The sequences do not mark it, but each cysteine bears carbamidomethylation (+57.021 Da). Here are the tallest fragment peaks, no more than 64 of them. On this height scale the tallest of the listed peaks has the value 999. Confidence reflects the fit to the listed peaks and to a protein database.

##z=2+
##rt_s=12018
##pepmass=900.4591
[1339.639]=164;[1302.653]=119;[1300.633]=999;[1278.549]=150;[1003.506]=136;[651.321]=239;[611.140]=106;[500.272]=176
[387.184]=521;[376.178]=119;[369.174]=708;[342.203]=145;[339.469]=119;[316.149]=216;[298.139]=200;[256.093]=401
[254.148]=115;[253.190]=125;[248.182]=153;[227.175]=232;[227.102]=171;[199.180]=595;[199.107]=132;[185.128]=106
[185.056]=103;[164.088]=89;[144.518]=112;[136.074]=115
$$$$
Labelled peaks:
m/z 1003.506: y8
m/z 1300.633: y11 +PEA
m/z 227.175: b2 +IL
m/z 342.203: b3 +D
m/z 500.272: b5 +SA
m/z 199.180: a2
m/z 298.139: internal-APE
m/z 316.149: internal-LDS
m/z 369.174: internal-APEA
m/z 387.184: internal-LDSA
m/z 136.074: imm Y
Top hit: ILDSAPEASTYQTLYK [fairly high]
Modifications: none; Calculated mass: 1798.8989 Da; Cleavages seen: 4 of 15; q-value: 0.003; From protein: von Willebrand factor A domain-containing protein 8 (TRIADDRAFT_52086, B3RLQ7); Measured neutral mass: 1798.904 Da

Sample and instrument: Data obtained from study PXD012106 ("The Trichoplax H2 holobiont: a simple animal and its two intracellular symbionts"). The biological material was derived from Trichoplax sp. H2. Enzyme used for proteolysis: trypsin. Measured on Q Exactive (HCD).